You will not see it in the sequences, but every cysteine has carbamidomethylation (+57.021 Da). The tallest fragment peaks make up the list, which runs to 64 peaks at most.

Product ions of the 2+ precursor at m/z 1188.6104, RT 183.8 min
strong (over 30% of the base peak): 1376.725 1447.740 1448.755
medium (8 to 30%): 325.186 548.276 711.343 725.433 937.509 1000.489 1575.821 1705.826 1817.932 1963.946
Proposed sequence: SVLDGSLEQAPENVLLYATSNR (fairly confident, 90%)
Formula: C102H166N28O37; Calculated mass: 2375.1969 Da; Precursor error: +3.9 ppm; Bond coverage: 7 of 21; Protein: Uncharacterized protein (PA2823, Q9I020); Location: 163-184; Protein's organism: Pseudomonas aeruginosa
Annotated peaks:
  1376.725 y12+
  1448.755 y13+ 13C
  1447.740 y13+
  711.343 y6+
  1817.932 y16+
  1575.821 y14+
  1000.489 b10+
  548.276 y5+
  937.509 y8+

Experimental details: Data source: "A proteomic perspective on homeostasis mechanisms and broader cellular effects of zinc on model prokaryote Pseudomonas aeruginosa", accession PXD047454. Source organism: Pseudomonas aeruginosa PAO1. Sample conditions: material: cells; medium: M9 minimal medium; time: 16 h (mid-log phase). Proteins were subjected to digestion with trypsin. Instrument: Q Exactive.